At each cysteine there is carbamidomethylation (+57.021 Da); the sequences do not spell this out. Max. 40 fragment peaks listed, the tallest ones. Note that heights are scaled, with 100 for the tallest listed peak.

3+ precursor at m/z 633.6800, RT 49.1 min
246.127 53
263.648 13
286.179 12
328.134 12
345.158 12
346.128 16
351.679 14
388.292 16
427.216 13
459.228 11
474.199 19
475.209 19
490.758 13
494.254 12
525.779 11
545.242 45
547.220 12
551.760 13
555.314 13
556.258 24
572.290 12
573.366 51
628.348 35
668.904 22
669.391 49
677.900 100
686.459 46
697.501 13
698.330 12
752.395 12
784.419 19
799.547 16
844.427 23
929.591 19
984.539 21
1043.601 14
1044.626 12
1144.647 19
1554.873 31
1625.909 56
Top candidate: CIAEAPLTDELINALKK (prob. 99%)
Modified residues: only the fixed ones
Theoretical neutral mass: 1898.0183 Da
Matched intensity: 62%
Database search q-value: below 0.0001
Species: Brucella abortus
Observed mass: 1898.018 Da
Residues whose order the peaks leave open: C1-I2, P6-L7, D9-E10, N13-A14, L15-K17
Interpreted peaks:
246.13 → a2
345.16 → b3
388.29 → y3
427.22 → int PLTD
474.20 → b4
545.24 → b5
556.26 → int PLTDE
573.37 → y5
668.90 → y12-H2O++
669.39 → y12-NH3++
677.90 → y12++
686.46 → y6
799.55 → y7
1043.60 → y9
1144.65 → y10
1554.87 → y14
1625.91 → y15

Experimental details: Sampled organism(s): Brucella abortus. Experimental condition: material: cell lysate; extract: Strep-tag affinity pull-down of MpcA (MagStrep XT beads). Digestion enzyme: trypsin. The instrument used was timsTOF Pro.